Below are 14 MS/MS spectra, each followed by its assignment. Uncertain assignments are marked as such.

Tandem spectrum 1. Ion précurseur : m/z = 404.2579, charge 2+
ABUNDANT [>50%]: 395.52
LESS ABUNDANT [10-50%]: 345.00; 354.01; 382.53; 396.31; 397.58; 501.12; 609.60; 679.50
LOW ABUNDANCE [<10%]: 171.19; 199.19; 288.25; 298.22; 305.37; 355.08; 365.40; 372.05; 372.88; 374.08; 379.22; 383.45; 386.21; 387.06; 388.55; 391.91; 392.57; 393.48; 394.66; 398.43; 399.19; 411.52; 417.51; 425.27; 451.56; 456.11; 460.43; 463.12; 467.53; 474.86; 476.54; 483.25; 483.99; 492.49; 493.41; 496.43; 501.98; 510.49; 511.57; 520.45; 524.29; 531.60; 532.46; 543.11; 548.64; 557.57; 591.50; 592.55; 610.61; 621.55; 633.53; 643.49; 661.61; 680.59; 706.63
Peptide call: TPVLIHK, almost certain, 99%
Intensity explained: 45%
Peak identities:
y3	397.58
y4	510.49
y5	609.60
y6	706.63
y6^2	354.01
b2	199.19
b4	411.52
b6	661.61
b4-H2O	393.48
b6-H2O	643.49
a2	171.19
precursor-H2O^2	395.52
y3+i	398.43
y5+i	610.61

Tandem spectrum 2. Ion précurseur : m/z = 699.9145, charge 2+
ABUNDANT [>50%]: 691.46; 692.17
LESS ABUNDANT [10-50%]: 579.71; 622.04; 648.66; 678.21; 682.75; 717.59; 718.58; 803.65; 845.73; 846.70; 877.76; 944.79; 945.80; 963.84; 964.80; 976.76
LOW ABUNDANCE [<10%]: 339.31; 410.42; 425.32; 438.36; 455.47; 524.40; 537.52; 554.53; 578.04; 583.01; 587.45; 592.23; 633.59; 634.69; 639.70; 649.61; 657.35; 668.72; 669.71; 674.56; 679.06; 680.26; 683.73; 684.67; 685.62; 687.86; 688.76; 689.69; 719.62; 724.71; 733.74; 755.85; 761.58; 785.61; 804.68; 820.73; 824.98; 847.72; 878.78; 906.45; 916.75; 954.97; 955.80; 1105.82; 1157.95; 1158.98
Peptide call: QINVVKPGFQIR, highly likely, 90%
Intensity explained: 23%
Peak identities:
y6	717.59
y7	845.73
y8	944.79
y10	1157.95
y10^2	579.71
b4	455.47
b5	554.53
b6	682.75
b3-NH3	339.31
b4-NH3	438.36
b5-NH3	537.52
b7-H2O	761.58
b6+i	683.73
y6+i	718.58
y8+i	945.80
y10+i	1158.98

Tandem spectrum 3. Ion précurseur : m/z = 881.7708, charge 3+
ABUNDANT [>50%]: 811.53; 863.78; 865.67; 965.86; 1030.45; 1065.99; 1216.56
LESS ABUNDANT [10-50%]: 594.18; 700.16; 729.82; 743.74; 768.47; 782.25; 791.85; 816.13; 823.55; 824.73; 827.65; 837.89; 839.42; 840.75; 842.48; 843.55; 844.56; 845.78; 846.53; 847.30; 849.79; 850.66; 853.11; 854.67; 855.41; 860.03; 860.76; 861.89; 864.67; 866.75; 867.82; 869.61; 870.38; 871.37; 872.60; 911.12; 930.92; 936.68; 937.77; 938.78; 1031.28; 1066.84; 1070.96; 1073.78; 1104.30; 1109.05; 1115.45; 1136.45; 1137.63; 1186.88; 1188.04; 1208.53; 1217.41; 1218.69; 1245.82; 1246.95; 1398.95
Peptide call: LVSDVAEAEGHHPDLHLTGYNNVR, almost certain, 99%
Intensity explained: 33%
Peak identities:
y7	823.55
y8	936.68
y12^2	700.16
y13^2	768.47
y15^2	865.67
y17^2	965.86
y18^2	1030.45
y19^2	1065.99
y21^3	782.25
y22^2	1216.56
b14^2	729.82
b16^2	854.67
b17^2	911.12
y7+i	824.73

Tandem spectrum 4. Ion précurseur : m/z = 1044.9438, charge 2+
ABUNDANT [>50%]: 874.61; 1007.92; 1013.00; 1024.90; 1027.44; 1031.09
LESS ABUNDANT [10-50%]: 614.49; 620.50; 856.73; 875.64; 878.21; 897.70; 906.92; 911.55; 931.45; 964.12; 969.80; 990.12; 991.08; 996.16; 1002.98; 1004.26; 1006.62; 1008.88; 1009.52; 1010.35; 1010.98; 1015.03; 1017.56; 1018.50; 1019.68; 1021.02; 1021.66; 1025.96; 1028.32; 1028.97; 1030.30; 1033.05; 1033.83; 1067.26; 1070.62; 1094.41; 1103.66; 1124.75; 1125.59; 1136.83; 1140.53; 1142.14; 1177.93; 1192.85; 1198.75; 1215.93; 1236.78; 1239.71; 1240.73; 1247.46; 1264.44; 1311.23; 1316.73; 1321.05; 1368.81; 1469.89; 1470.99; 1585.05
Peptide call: YNGGLDTEDSYPYTGHDGK, highly likely, 90%
Intensity explained: 17%
Peak identities:
y6	614.49
y8	874.61
y10	1124.75
y11	1239.71
y12	1368.81
y13	1469.89
y14	1585.05
y16^2	878.21
b6	620.50
b11-NH3	1198.75
y8+i	875.64
y10+i	1125.59

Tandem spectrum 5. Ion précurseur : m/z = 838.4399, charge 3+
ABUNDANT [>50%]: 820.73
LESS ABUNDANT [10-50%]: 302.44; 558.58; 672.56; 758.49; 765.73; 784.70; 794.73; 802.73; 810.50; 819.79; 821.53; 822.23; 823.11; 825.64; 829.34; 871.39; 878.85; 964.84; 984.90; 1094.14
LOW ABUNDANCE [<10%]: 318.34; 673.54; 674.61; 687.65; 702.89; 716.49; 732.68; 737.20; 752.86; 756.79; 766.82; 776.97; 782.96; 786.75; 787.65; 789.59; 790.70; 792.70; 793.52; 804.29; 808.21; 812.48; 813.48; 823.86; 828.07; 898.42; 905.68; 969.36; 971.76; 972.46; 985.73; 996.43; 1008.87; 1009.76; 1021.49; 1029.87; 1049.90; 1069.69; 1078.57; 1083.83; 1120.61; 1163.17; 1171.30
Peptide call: DIVEMVALIVSDAGEWLNGQVVR, highly likely, 90%
Intensity explained: 16%
Peak identities:
y5	558.58
y8	971.76
y14^2	765.73
y15^2	822.23
y16^2	878.85
b6	687.65
b7	758.49
b10	1083.83
b21^2	1120.61
y6 or y12^2	672.56

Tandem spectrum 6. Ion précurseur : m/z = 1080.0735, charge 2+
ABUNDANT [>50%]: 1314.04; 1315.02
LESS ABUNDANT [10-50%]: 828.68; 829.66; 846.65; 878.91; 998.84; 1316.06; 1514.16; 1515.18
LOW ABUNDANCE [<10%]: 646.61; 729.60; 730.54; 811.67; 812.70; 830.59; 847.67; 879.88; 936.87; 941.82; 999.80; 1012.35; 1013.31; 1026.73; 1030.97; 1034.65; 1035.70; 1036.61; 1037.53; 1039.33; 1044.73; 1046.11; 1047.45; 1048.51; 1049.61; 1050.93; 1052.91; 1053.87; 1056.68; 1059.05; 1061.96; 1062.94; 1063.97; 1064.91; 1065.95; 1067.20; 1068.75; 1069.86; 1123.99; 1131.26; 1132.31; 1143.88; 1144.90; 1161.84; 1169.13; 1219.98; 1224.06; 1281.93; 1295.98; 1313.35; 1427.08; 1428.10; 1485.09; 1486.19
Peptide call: FVDANVSIPFAGPALDTPSLK, highly likely, 90%
Intensity explained: 55%
Peak identities:
y9	941.82
y10	998.84
y11	1069.86
y13	1314.04
y14	1427.08
y15	1514.16
b6	646.61
b8	846.65
b11	1161.84
y11-NH3	1052.91
y13-H2O	1295.98
b8-H2O	828.68
b11-H2O	1143.88
b8+i	847.67
y10+i	999.80
y13+i	1315.02
y14+i	1428.10
y15+i	1515.18

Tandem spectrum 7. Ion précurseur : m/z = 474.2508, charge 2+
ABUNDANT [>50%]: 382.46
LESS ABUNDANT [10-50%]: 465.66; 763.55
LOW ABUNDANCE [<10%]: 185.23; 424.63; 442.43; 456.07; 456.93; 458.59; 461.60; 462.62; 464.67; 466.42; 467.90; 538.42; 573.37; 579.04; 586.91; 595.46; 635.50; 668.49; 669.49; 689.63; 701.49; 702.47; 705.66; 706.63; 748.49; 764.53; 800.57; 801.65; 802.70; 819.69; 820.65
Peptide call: ALPAGEAYR, more likely than not, 80% or another sequence or form, less likely, 20%
Peak identities:
y7	763.55
y7^2	382.46
y7+i	764.53

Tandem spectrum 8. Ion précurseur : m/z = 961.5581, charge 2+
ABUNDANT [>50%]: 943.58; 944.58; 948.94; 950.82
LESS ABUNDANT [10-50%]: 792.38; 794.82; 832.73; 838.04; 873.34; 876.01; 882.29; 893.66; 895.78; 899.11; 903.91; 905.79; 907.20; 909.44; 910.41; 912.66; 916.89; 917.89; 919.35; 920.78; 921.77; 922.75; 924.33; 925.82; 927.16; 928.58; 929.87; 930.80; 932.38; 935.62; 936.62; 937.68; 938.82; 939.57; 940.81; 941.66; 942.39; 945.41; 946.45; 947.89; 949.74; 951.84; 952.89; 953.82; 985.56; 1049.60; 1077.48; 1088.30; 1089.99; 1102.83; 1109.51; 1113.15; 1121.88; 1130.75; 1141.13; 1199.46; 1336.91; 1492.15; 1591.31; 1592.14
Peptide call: TLRPLPLGNSSELLVGQK, about even, 55% or another sequence or form, about even, 45%
Peak identities:
y8	873.34
b10	1049.60
precursor-H2O^2	952.89

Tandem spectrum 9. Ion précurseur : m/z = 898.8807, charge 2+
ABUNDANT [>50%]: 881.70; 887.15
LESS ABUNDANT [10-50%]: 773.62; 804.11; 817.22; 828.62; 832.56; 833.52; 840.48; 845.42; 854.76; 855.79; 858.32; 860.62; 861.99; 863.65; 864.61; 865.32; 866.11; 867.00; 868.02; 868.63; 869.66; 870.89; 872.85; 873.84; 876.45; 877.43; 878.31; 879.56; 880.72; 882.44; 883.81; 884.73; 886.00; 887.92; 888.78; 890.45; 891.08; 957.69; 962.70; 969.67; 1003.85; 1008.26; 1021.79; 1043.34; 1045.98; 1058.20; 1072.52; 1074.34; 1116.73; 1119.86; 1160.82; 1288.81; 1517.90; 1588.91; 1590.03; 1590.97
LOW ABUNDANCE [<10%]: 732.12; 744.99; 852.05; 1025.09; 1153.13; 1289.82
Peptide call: AHANDESDEFNFASSR, highly likely, 90%
Intensity explained: 5%
Peak identities:
y9	1072.52
y15^2	863.65
b8	840.48

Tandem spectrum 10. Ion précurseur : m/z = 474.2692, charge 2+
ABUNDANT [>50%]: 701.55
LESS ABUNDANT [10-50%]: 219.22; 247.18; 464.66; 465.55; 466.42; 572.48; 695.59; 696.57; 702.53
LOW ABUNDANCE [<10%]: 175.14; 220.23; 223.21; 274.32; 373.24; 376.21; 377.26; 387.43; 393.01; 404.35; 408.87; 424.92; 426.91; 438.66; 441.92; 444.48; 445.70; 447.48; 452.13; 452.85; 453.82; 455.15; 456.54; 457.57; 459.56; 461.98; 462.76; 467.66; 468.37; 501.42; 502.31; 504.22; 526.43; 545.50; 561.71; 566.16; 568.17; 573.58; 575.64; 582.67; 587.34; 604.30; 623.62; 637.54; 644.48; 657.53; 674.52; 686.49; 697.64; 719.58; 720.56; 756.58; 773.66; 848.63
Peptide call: VFEANLVR, almost certain, 99%
Intensity explained: 57%
Peak identities:
y1	175.14
y2	274.32
y3	387.43
y4	501.42
y5	572.48
y6	701.55
y7	848.63
y7^2	424.92
b2	247.18
b3	376.21
b4	447.48
b6	674.52
b7	773.66
b6-NH3	657.53
b7-NH3	756.58
a2	219.22
precursor-H2O^2	465.55
y5+i	573.58
y6+i	702.53

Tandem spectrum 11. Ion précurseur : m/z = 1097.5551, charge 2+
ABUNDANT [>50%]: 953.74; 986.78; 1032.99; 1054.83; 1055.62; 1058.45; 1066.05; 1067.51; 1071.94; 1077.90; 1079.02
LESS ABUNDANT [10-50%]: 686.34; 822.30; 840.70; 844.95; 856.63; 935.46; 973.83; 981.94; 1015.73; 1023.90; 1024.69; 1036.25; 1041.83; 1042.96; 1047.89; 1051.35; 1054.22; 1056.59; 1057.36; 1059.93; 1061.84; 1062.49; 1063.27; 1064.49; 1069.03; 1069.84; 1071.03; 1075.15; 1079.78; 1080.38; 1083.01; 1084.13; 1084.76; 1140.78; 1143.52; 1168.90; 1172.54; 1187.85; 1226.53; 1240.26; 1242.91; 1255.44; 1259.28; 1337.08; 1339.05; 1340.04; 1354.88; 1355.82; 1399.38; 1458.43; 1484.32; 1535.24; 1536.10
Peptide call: LGPDESEQGQVTIGETIVHGK, highly likely, 90%
Intensity explained: 16%
Peak identities:
y8	840.70
y9	953.74
y10	1054.83
y13	1339.05
b8	856.63
b11	1140.78
b13	1354.88
b10-NH3 or b20^2	1024.69
y13+i	1340.04
b13+i	1355.82

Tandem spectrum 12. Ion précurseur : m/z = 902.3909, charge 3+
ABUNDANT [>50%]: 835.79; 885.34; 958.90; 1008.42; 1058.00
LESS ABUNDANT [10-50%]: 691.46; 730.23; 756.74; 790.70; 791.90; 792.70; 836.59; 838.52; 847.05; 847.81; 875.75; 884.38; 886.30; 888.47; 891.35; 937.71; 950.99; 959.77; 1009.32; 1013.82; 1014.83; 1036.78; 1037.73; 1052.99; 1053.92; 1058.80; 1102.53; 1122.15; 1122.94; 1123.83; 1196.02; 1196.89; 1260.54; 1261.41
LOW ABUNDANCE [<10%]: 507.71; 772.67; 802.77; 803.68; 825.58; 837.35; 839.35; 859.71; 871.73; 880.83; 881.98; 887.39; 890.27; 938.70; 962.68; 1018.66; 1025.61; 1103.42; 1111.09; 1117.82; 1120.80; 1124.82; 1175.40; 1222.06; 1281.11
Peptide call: GEEFEVVFVSADNDEDAFEEYHK, highly likely, 90%
Intensity explained: 37%
Peak identities:
y12^2	756.74
y14^2	835.79
y15^2	885.34
y16^2	958.90
y17^2	1008.42
y19^2	1122.15
y20^2	1196.02
y21^2	1260.54
b6	691.46
b15-H2O^2	825.58

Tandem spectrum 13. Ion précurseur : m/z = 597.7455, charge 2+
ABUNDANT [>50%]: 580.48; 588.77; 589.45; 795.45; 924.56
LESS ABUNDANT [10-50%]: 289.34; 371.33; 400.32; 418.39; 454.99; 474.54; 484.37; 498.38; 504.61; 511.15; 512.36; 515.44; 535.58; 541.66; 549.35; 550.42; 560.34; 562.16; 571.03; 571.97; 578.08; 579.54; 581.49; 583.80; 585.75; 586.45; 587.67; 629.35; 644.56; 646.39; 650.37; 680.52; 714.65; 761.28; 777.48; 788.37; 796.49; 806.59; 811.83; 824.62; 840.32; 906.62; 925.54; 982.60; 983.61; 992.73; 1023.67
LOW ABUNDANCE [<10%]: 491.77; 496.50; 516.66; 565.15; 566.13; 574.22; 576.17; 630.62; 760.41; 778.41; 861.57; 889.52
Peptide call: GNVEDMMENR, almost certain, 99%
Intensity explained: 42%
Peak identities:
y2	289.34
y3	418.39
y4	549.35
y5	680.52
y6	795.45
y7	924.56
y8	1023.67
y8^2	512.36
b4	400.32
b5	515.44
b6	646.39
b7	777.48
b5-NH3	498.38
b6-NH3	629.35
b7-NH3	760.41
b8-NH3	889.52
precursor-H2O^2	588.77
y4+i	550.42
y6+i	796.49
y7+i	925.54

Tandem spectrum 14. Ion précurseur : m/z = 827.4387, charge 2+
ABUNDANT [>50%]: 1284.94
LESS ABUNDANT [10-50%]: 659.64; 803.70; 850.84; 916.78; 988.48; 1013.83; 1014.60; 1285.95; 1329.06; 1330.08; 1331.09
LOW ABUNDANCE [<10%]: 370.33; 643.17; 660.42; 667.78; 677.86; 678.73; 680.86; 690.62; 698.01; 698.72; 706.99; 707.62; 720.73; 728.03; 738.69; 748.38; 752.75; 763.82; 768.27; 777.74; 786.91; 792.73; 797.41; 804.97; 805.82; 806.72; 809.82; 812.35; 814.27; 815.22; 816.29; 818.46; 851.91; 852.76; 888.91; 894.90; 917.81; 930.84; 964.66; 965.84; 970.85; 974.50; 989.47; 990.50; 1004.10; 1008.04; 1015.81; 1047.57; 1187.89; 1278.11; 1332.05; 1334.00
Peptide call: AGIQPGDVILEIDGEK, almost certain, 99%
Intensity explained: 33%
Peak identities:
y6	690.62
y7	803.70
y8	916.78
y11	1187.89
y12	1284.94
y12^2	643.17
y13^2	706.99
b8	738.69
b10	964.66
y13-H2O^2	698.01
y8+i	917.81
b10+i	965.84
y12+i	1285.95

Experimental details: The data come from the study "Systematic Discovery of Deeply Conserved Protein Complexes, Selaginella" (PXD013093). Source species: Selaginella moellendorffii. The digestion used trypsin. Acquisition instrument: Orbitrap Fusion Lumos. Low-resolution MS/MS; allow 0.5 m/z on fragment masses.